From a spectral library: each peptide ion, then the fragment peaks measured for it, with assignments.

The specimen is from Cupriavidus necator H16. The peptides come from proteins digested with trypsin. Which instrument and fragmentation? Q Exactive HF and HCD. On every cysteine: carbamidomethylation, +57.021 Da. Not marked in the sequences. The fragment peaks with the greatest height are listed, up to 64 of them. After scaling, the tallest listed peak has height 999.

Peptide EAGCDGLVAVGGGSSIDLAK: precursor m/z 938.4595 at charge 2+
- 129.102  40 [y1-H2O]
- 133.043  28 [C(cam) immonium]
- 147.113  53 [y1]
- 183.076  24 [b2-H2O]
- 212.102  24
- 218.060  29 [GC internal]
- 218.150  69 [y2]
- 242.077  26
- 257.124  54
- 286.139  32 [DGL internal]
- 331.234  72 [y3]
- 333.086  103 [GCD internal]
- 372.133  30
- 390.107  42 [GCDG internal]
- 400.129  41 [b4-H2O]
- 404.124  52 [AGCD internal]
- 418.138  23 [b4]
- 424.146  53
- 446.169  23 [CDGL internal]
- 446.261  136 [y4]
- 475.197  33
- 503.192  47
- 515.156  66 [b5-H2O]
- 533.165  48 [b5]
- 546.236  36
- 556.217  26
- 559.344  32 [y5]
- 572.177  320 [b6-H2O]
- 574.225  50
- 590.188  40 [b6]
- 602.265  26
- 639.254  55
- 645.298  27
- 646.377  54 [y6]
- 657.267  59
- 673.300  58
- 675.276  120 [a7]
- 685.261  183 [b7-H2O]
- 703.271  160 [b7]
- 733.409  32 [y7]
- 744.347  44
- 757.320  37
- 758.371  29
- 774.349  38 [a8]
- 784.329  97 [b8-H2O]
- 790.431  59 [y8]
- 802.339  115 [b8]
- 843.418  27
- 845.384  27 [a9]
- 847.451  135 [y9]
- 855.367  57 [b9-H2O]
- 857.438  42
- 873.378  96 [b9]
- 877.413  26
- 886.461  23 [y10-H2O]
- 904.473  999 [y10]
- 972.448  42 [b10]
- 1003.542  481 [y11]
- 1056.576  25 [y12-H2O]
- 1074.579  970 [y12]
- 1173.647  526 [y13]
- 1286.731  58 [y14]
- 1343.754  101 [y15]
- 1458.780  76 [y16]
Reliability: 0.99

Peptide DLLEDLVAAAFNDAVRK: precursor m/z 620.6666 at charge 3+
- 141.102  27
- 147.113  16 [y1]
- 156.102  20
- 171.113  22 [VA internal]
- 183.113  50
- 184.097  15
- 185.165  24 [LV-CO internal]
- 199.181  20
- 201.124  999 [a2]
- 213.160  24 [LV internal]
- 214.119  16 [AAA internal]
- 215.139  72 [LE-CO internal]
- 229.118  507 [b2]
- 242.150  18 [VAA internal]
- 243.134  85 [LE internal]
- 245.077  74 [ED internal]
- 296.197  16
- 297.181  16
- 303.214  37 [y2]
- 312.155  15
- 328.186  60 [DLV internal]
- 340.150  35 [LED-H2O internal]
- 342.202  67 [b3]
- 358.161  273 [LED internal]
- 399.224  35 [DLVA internal]
- 411.223  27
- 425.233  19 [y7++]
- 429.198  21
- 429.234  17
- 439.219  36
- 443.250  49 [a4]
- 457.229  56 [EDLV internal]
- 460.750  24 [y8++]
- 470.261  23
- 471.244  71 [b4]
- 473.319  64 [y4]
- 496.270  48 [y9++]
- 510.257  18
- 528.266  30
- 531.788  114 [y10++]
- 542.323  19
- 570.312  24
- 581.323  108 [y11++]
- 588.347  34 [y5]
- 599.303  29
- 637.864  60 [y12++]
- 641.350  15
- 670.338  15
- 695.377  132 [y13++]
- 702.389  94 [y6]
- 750.893  39 [y14-H2O++]
- 759.899  184 [y14++]
- 792.399  15
- 816.441  151 [y15++]
- 849.458  181 [y7]
- 863.436  17
- 903.469  16 [y8-NH3]
- 920.495  245 [y8]
- 934.474  27
- 991.532  271 [y9]
- 1045.545  25 [y10-NH3]
- 1062.569  445 [y10]
- 1161.637  110 [y11]
- 1389.741  15 [y13]
Reliability: 0.99